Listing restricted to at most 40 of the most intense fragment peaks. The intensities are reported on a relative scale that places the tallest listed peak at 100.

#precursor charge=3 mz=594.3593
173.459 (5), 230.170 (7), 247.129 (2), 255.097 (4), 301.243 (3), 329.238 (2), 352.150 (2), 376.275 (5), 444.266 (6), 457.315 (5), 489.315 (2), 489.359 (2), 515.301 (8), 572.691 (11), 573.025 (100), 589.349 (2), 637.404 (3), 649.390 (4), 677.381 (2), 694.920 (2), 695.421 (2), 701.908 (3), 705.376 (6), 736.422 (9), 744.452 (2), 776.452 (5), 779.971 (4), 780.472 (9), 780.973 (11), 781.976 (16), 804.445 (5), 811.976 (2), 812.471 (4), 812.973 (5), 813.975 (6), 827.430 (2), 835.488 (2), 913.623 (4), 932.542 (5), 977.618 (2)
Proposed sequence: [TMT6plex]-VDFNVPM[Oxidation]K[TMT6plex]K[TMT6plex] (prob. 0.90)
Elemental formula: C73[13C]12H140N15[15N]3O20S | Theoretical neutral mass: 1780.0526 Da | Error: +2.0 ppm | Explained intensity: 55% | Bond coverage: 5 of 8 | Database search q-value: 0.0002 | Species: Homo sapiens | Observed mass: 1780.056 Da | Order taken from the database: F3-N4, P6-K8
Peak assignments: {"230.17": "cleaved tag", "301.24": "a1", "329.24": "b1", "376.28": "y1", "444.27": "b2", "457.32": "y4-CH4SO++", "489.32": "y4++", "573.03": "p-CH4SO+++", "677.38": "a4", "705.38": "b4", "776.45": "a5", "804.45": "b5", "913.62": "y4-CH4SO", "977.62": "y4"}

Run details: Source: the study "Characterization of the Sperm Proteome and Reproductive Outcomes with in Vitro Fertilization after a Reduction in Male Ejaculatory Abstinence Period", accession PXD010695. The sample was sourced from Homo sapiens. Sample details: material: sperm from semen; clinical group: normal. For digestion, trypsin was used. These are HCD spectra acquired on Orbitrap Fusion.